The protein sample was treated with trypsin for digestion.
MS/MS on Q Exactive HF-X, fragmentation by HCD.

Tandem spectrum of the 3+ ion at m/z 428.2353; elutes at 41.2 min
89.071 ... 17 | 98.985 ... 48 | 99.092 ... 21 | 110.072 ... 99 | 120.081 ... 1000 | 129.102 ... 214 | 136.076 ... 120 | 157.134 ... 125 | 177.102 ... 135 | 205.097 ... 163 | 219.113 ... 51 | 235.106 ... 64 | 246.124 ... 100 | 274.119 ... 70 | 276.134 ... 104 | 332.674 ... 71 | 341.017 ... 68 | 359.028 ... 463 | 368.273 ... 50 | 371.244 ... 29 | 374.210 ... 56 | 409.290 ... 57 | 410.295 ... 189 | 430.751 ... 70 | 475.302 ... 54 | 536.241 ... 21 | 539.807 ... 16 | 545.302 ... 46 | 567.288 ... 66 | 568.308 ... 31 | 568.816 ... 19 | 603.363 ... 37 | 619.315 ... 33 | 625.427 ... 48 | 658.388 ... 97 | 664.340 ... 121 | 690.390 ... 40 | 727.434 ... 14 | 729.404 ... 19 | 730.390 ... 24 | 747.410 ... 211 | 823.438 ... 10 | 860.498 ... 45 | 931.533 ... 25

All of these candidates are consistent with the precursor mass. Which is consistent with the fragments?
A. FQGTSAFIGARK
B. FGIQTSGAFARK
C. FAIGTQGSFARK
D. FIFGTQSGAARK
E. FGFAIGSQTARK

Candidate E. Ion matches (b and y): 2 for A, 3 for B, 2 for C, 1 for D and 11 for E.

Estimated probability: 99%
Assignments: 475.302 [y4], 603.363 [y5 +Q], 690.390 [y6 +S], 747.410 [y7 +G], 374.210 [y7^2], 860.498 [y8 +I], 430.751 [y8^2], 931.533 [y9 +A], 539.807 [y10^2 +F], 568.308 [y11^2 +G], 205.097 [b2 +FG], 129.102 [y1-18], 729.404 [y7-18], 730.390 [y7-17], 177.102 [a2], 219.113 [internal-FA], 276.134 [internal-GFA], 120.081 [imm. F]